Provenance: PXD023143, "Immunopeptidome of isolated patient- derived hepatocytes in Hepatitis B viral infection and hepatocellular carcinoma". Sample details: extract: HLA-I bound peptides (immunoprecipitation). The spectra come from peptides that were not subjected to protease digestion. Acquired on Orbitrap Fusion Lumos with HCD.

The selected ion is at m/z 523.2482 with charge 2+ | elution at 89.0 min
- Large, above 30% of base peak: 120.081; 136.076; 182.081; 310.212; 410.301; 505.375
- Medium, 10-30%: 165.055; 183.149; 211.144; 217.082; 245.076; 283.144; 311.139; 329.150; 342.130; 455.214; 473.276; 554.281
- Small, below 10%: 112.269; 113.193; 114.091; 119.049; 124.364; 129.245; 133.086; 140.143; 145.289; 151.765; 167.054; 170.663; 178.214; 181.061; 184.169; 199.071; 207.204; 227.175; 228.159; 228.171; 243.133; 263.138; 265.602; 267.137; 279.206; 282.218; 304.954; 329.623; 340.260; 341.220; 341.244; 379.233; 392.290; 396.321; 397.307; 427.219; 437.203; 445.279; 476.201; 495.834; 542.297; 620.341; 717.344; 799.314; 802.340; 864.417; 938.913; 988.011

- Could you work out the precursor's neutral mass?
  1044.482 Da, calculated as (m/z − 1.00728) × 2.

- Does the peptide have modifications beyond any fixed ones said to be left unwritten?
  No, none.

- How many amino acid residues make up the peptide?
  Its length is 8 residues.

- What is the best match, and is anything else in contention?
  DEPLVYFY
How sure: 99%

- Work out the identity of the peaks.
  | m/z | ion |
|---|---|
| 182.08 | y1 |
| 329.15 | y2 |
| 245.08 | b2 |
| 342.13 | b3 |
| 455.21 | b4 |
| 554.28 | b5 |
| 717.34 | b6 |
| 864.42 | b7 |
| 311.14 | y2-18 |
| 437.20 | b4-18 |
| 217.08 | a2 |
| 427.22 | a4 |
| 310.21 | internal PLV |
| 473.28 | internal PLVY |
| 620.34 | internal PLVYF |
| 120.08 | imm(F) |
| 136.08 | imm(Y) |

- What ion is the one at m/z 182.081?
  The annotation at m/z 182.081 is y1, which stands for the last residue (Y), charge 1+.

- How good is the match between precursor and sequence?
  The deviation from the calculated m/z of 523.2475 is +1.4 ppm.

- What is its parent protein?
  Long-chain-fatty-acid--CoA ligase 1 (ACSL1, P33121), residues 79 to 86.

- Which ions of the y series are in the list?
  y1 and y2.